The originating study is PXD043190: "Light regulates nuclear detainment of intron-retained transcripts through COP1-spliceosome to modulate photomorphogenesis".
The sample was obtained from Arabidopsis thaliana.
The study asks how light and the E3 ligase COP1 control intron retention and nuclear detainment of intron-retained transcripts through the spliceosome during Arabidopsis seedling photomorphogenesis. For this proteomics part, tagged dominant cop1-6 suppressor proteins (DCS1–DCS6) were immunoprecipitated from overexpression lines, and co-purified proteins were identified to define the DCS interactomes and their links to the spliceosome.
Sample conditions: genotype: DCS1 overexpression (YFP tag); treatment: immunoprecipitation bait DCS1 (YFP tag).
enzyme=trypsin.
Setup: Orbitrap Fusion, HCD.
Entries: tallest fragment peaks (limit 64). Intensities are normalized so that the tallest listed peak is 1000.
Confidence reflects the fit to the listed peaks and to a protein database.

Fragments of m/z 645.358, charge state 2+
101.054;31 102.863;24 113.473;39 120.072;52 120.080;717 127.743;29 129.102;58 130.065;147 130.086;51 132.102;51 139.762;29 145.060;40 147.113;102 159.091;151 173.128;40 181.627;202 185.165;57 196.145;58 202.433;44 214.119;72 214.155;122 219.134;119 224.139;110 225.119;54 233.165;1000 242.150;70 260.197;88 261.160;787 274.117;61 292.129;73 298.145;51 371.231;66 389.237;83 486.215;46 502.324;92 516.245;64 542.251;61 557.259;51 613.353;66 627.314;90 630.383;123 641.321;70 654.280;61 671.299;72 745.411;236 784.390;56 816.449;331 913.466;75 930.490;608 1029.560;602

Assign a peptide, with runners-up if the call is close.
- FLVNADQLEIK: very strong

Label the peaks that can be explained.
[(147.11, "y1"), (260.20, "y2"), (389.24, "y3"), (502.32, "y4"), (630.38, "y5"), (745.41, "y6"), (816.45, "y7"), (930.49, "y8"), (1029.56, "y9"), (261.16, "b2"), (129.10, "y1-H2O"), (130.09, "y1-NH3"), (371.23, "y3-H2O"), (613.35, "y5-NH3"), (913.47, "y8-NH3"), (233.17, "a2"), (214.12, "internal VN"), (214.16, "internal QL-CO"), (242.15, "internal QL"), (120.08, "imm(F)")]

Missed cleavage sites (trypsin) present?
No.